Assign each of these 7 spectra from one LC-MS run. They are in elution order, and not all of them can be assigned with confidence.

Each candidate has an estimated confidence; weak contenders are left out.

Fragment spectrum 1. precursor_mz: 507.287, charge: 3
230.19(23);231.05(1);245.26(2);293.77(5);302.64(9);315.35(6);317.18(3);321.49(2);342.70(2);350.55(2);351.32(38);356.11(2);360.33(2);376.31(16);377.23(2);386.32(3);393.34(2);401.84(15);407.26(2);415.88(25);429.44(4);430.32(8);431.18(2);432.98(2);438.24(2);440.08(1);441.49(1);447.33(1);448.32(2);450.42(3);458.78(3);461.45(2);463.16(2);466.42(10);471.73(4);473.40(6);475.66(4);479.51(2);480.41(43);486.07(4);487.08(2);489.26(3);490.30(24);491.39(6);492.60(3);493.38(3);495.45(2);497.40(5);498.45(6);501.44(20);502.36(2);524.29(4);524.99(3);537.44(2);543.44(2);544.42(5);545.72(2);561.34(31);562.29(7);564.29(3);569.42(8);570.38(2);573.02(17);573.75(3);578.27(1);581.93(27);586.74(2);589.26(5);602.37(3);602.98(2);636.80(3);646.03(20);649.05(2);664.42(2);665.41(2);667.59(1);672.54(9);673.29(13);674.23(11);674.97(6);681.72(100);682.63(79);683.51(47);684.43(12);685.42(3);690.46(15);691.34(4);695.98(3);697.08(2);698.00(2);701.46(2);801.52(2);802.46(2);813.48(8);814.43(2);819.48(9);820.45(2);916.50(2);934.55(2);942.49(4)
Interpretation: [+229.1629]-SLRN[+0.9840]EEANK[+229.1629]
Est. probability: 0.99
Other contenders: none found
Annotated peaks:
m/z 480.41: b6++
m/z 351.32: b4++
m/z 561.34: y3
m/z 415.88: b5++
m/z 490.30: y2
m/z 501.44: precursor-H2O+++
m/z 573.02: b8++
m/z 376.31: y1
m/z 690.46: y4
m/z 819.48: y5
m/z 569.42: b3-NH3
m/z 813.48: b5-NH3
m/z 430.32: b2
m/z 562.29: y3 M+1
m/z 491.39: y2 M+1
m/z 691.34: y4 M+1
m/z 317.18: b1
m/z 602.37: y8++
m/z 820.45: y5 M+1
m/z 570.38: b3-NH3 M+1
m/z 431.18: b2 M+1
m/z 701.46: b4
m/z 814.43: b5-NH3 M+1
m/z 377.23: y1 M+1

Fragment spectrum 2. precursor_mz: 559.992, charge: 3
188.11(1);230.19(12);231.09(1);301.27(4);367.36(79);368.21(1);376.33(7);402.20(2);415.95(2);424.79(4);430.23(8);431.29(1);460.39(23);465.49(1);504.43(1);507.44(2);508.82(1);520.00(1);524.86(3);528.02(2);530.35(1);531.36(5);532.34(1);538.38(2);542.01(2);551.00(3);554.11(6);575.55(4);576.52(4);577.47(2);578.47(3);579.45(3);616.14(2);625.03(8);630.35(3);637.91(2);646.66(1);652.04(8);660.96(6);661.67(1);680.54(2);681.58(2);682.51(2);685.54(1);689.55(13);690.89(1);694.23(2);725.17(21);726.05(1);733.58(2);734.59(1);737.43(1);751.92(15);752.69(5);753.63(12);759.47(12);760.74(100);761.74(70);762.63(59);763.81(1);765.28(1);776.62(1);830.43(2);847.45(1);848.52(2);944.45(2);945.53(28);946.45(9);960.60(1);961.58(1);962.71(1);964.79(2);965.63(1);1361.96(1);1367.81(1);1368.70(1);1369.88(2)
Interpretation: [+229.1629]-AEQ[+0.9840]AEADK[+229.1629]K[+229.1629]
Est. probability: 0.95
Other contenders: none found
Annotated peaks:
m/z 367.36: y2++
m/z 945.53: b7
m/z 460.39: y4++
m/z 689.55: y8++
m/z 759.47: b5
m/z 946.45: b7 M+1
m/z 430.23: b2
m/z 625.03: y7++
m/z 652.04: b8++
m/z 376.33: y1
m/z 554.11: precursor-H2O+++
m/z 531.36: a3
m/z 424.79: y3++
m/z 301.27: b1
m/z 524.86: y5++
m/z 630.35: b4
m/z 616.14: y7-H2O++
m/z 830.43: b6
m/z 431.29: b2 M+1

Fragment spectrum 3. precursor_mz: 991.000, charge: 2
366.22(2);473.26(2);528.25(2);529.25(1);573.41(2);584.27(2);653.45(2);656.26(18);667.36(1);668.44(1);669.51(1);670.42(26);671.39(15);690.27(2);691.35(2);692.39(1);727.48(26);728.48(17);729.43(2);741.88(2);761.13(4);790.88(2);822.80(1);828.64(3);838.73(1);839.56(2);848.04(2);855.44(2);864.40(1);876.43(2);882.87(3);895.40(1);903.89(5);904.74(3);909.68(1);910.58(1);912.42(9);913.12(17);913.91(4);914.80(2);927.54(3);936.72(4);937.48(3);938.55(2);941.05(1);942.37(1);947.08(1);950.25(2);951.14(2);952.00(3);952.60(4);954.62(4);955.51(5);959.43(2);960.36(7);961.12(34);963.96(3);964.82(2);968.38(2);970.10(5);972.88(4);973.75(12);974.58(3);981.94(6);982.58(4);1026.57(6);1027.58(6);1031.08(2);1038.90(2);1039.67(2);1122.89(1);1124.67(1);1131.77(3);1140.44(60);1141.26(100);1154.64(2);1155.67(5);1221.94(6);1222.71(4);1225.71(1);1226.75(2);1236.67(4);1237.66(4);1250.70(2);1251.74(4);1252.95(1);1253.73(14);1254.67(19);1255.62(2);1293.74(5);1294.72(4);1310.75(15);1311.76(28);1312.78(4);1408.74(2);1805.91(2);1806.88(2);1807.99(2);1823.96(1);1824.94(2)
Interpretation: [+229.1629]-GPNGDAGRP[+15.9949]GEPGLMGPR picked at isotope +1
Est. probability: 0.65
Other contenders: none found
Annotated peaks:
m/z 670.42: b5
m/z 727.48: y7
m/z 656.26: y13++
m/z 671.39: b5 M+1
m/z 1310.75: y13
m/z 1253.73: b11
m/z 1026.57: y10
m/z 1293.74: y13-NH3
m/z 1294.72: y13-NH3 M+1
m/z 1236.67: b11-NH3
m/z 954.62: b8
m/z 1237.66: b11-NH3 M+1
m/z 1408.74: y14-NH3
m/z 653.45: b5-NH3
m/z 1806.88: b17 M+1
m/z 366.22: b2-H2O
m/z 573.41: y5
m/z 1805.91: b17
m/z 1124.67: b10

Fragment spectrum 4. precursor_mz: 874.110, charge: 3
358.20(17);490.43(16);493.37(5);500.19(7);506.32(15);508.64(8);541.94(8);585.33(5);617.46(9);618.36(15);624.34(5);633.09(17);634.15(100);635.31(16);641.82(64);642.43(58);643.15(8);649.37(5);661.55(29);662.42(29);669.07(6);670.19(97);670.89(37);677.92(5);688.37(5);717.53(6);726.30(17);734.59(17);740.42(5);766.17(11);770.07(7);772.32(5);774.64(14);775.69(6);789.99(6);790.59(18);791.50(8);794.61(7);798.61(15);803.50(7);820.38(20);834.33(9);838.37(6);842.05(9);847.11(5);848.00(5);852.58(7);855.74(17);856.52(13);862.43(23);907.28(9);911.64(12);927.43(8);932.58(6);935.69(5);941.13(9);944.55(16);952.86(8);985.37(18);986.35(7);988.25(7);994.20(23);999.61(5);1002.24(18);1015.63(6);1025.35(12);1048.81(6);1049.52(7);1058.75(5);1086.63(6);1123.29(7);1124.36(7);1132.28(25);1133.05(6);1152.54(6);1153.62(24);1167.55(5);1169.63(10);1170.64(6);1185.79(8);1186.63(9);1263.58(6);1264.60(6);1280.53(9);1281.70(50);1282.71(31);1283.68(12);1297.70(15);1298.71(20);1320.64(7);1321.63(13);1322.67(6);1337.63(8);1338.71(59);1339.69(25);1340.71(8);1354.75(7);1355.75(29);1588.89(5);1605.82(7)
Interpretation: [+229.1629]-GAP[+15.9949]GPDGNNGAQGP[+15.9949]P[+15.9949]GPQGVQGGK[+229.1629]
Est. probability: 0.55
Other contenders: [+229.1629]-GAP[+15.9949]GPDGNNGAQGP[+15.9949]PGP[+15.9949]QGVQGGK[+229.1629] - 0.15
These differ only in where the modification sits.
Annotated peaks for the leading candidate:
m/z 670.19: b13++ or y12++
m/z 1338.71: b13
m/z 1281.70: b12
m/z 1132.28: y22++
m/z 1153.62: b11
m/z 1002.24: b20++
m/z 855.74: y16++
m/z 358.20: b2
m/z 726.30: b14++
m/z 734.59: y13++
m/z 490.43: y3
m/z 618.36: y4
m/z 798.61: y15++
m/z 774.64: y6
m/z 911.64: b8
m/z 1025.35: b9
m/z 1169.63: y10
m/z 941.13: y18++
m/z 952.86: b19++
m/z 770.07: y14++
m/z 1320.64: b13-H2O
m/z 775.69: y6 M+1
m/z 1170.64: y10 M+1
m/z 717.53: y5
m/z 999.61: y8
m/z 740.42: b6
m/z 1167.55: y23++
m/z 585.33: y10++

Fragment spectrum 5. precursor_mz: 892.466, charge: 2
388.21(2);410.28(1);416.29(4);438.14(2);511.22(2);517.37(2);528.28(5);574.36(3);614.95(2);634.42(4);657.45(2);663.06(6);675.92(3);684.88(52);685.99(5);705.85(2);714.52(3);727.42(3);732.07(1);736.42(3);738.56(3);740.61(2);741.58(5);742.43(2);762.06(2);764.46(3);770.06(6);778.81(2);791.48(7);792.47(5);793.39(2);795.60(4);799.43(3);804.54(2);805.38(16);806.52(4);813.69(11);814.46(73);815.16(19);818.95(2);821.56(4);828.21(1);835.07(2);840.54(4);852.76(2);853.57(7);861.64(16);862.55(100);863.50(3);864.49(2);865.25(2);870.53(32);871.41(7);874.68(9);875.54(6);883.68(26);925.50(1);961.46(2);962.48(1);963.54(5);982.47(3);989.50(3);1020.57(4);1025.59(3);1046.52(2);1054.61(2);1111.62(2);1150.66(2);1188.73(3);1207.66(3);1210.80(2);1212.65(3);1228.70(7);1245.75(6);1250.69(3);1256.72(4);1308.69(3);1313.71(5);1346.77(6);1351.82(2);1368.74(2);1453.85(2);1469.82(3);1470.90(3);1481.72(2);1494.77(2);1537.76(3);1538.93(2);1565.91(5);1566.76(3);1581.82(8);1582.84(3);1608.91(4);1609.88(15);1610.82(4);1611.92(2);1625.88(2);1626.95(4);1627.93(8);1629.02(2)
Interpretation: no confident match

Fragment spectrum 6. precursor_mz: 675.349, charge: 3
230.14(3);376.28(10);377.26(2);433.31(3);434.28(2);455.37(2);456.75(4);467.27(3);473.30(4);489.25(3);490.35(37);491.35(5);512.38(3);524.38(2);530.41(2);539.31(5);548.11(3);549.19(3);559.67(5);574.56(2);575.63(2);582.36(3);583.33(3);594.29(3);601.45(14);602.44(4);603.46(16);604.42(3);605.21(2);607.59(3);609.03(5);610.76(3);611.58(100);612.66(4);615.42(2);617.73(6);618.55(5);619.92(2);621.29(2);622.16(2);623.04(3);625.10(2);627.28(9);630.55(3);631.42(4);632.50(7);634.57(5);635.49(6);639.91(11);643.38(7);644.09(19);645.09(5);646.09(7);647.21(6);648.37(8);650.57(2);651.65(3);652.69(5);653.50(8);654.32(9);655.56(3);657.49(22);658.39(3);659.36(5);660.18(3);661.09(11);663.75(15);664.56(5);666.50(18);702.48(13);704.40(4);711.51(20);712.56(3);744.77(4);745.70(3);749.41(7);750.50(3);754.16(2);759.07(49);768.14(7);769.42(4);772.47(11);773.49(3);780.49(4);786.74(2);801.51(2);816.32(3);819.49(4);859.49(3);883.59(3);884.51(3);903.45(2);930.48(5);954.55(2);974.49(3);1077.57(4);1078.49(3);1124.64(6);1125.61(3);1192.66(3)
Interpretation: [+229.1629]-QN[+0.9840]ADISAM[+15.9949]QDTINK[+229.1629]
Est. probability: 0.60
Other contenders: [+229.1629]-Q[+0.9840]NADISAM[+15.9949]QDTINK[+229.1629] - 0.30
These differ only in where the modification sits.
Annotated peaks for the leading candidate:
m/z 759.07: b12-H2O++
m/z 490.35: y2
m/z 711.51: b11++
m/z 603.46: y3
m/z 702.48: b11-H2O++
m/z 661.09: b10++
m/z 772.47: b5
m/z 376.28: y1
m/z 627.28: y9++
m/z 659.36: b4
m/z 491.35: y2 M+1
m/z 704.40: y4
m/z 819.49: y5
m/z 1077.57: b8
m/z 604.42: y3 M+1
m/z 773.49: b5 M+1
m/z 859.49: b6
m/z 660.18: b4 M+1
m/z 1078.49: b8 M+1
m/z 377.26: y1 M+1

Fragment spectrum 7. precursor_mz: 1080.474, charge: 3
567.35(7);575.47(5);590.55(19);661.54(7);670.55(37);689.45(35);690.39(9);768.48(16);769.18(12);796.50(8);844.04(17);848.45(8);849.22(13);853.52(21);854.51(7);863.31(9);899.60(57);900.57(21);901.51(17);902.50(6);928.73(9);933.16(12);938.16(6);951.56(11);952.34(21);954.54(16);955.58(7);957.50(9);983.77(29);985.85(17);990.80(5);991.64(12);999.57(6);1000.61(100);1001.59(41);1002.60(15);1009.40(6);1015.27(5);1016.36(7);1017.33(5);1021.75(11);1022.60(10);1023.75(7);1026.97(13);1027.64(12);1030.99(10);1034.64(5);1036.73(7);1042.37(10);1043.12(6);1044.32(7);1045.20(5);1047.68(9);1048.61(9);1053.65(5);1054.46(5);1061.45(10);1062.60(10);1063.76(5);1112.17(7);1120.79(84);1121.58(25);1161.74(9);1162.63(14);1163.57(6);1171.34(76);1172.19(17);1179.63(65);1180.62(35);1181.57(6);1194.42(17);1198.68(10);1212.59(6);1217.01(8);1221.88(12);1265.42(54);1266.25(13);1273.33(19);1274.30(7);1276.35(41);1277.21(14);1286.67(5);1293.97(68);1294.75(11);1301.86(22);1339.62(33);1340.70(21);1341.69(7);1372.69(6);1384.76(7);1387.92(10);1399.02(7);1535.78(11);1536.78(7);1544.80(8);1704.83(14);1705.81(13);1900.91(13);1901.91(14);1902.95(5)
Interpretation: [+229.1629]-NC[+57.0215]ANPITPTGEC[+57.0215]C[+57.0215]PVC[+57.0215]PQTGGGDTSFGR
Est. probability: 0.99
Other contenders: none found
Annotated peaks:
m/z 1000.61: b7
m/z 1120.79: y21++
m/z 1171.34: y22++
m/z 1179.63: y12
m/z 899.60: b6
m/z 1276.35: y24++
m/z 1001.59: b7 M+1
m/z 670.55: y13++
m/z 689.45: b4
m/z 1180.62: y12 M+1
m/z 1339.62: y13
m/z 1340.70: y13 M+1
m/z 900.57: b6 M+1
m/z 853.52: y9
m/z 590.55: y12++
m/z 1194.42: b19++
m/z 954.54: y10
m/z 768.48: y15++ or b5-H2O
m/z 1901.91: b15 M+1
m/z 1704.83: b13
m/z 1900.91: b15
m/z 1705.81: b13 M+1
m/z 1535.78: y15
m/z 1021.75: y19++
m/z 1387.92: b24++
m/z 1030.99: b16++
m/z 1198.68: b9
m/z 690.39: b4 M+1
m/z 928.73: y17++
m/z 1544.80: b12
m/z 796.50: y8
m/z 848.45: y16++
m/z 854.51: y9 M+1
m/z 567.35: y5
m/z 1384.76: b11
m/z 1536.78: y15 M+1
m/z 955.58: y10 M+1
m/z 575.47: b3

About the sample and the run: The origin of the sample is Mus musculus. Whole eyes minus lens; reduction, alkylation, ethanol-chloroform precipitation, trypsin digestion, TMT11 labelling, pooled, high-pH reversed-phase fractionation into 12 fractions, SPS-MS3 on Orbitrap Fusion Lumos. The peptides come from proteins digested with trypsin. Instrument: Orbitrap Fusion Lumos; fragmentation: CID. Fragment m/z values are accurate only to about 0.5.